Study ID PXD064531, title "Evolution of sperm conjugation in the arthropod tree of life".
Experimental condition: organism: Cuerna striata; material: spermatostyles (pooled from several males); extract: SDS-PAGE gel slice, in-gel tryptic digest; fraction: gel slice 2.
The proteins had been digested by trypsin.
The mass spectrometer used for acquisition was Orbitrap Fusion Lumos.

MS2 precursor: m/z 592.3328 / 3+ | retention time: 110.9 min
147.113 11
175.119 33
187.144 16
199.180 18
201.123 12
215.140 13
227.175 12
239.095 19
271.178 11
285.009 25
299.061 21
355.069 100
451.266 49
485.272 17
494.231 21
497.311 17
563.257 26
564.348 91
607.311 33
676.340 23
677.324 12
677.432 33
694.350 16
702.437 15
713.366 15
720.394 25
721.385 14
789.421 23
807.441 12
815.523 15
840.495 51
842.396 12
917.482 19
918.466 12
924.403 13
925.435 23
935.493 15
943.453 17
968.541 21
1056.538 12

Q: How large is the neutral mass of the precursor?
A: Using (m/z − 1.00728) × 3, the mass is 1773.977 Da.

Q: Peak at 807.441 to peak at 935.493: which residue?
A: With a residue mass of 128.059, glutamine (Q) matches the gap of 128.052.

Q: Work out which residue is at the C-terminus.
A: R, arginine.

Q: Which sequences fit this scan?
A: ENTVHLIQYLIYLR, probability 99%

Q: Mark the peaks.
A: {"y1": 175.119, "internal LI-CO": 199.180, "internal TV": 201.123, "internal LI": 227.175, "y2-NH3": 271.178, "y3": 451.266, "b5-H2O": 563.257, "y4": 564.348, "b6-H2O": 676.340, "b6-NH3": 677.324, "y5": 677.432, "b6": 694.350, "b7-H2O": 789.421, "b7": 807.441, "y6": 840.495, "b8-H2O": 917.482, "b8-NH3": 918.466, "b8": 935.493}
Looks chimeric with: KLNEPMETLILDMTK/3 at m/z 592.65, with y1 147.113, b4 485.272, y5 607.311, b6 713.366, y6 720.394, b8 943.453, b9 1056.538